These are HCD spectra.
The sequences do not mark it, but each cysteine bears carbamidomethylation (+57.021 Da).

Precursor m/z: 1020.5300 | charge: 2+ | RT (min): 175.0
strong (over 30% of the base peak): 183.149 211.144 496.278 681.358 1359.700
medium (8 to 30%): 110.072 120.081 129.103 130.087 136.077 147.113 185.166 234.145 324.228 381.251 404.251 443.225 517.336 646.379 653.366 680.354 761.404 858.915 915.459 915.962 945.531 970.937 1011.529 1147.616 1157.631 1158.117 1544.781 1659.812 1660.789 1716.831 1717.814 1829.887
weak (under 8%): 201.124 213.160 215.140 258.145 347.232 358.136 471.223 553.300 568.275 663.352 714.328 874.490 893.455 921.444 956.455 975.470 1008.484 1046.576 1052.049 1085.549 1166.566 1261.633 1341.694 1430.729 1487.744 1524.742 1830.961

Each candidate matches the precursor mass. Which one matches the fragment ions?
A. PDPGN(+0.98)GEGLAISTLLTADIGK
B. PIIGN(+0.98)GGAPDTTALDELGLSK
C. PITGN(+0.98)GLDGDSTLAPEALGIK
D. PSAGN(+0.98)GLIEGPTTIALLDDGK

B
Matching b and y ions: 1 for A, 27 for B, 4 for C and 3 for D.

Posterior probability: 99%
Fragment ions: 129.10 = y1-18 | 130.09 = y1-17 | 147.11 = y1 | 183.15 = a2 | 201.12 = LS internal | 211.14 = b2 | 234.15 = y2 | 258.15 = GLS internal | 324.23 = b3 | 347.23 = y3 | 381.25 = b4 | 404.25 = y4 | 496.28 = b5 | 517.34 = y5 | 553.30 = b6 | 646.38 = y6 | 653.37 = a8 | 663.35 = b8-18 | 680.35 = y13(2+) | 681.36 = b8 | 761.40 = y7 | 858.92 = y18(2+) | 874.49 = y8 | 915.46 = y19(2+) | 915.96 = y19(2+)+i | 945.53 = y9 | 1011.53 = prec-18(2+) | 1046.58 = y10 | 1147.62 = y11 | 1166.57 = b13 | 1261.63 = b14-18 | 1341.69 = y13-18 | 1359.70 = y13 | 1430.73 = y14 | 1487.74 = y15 | 1544.78 = y16 | 1659.81 = y17 | 1716.83 = y18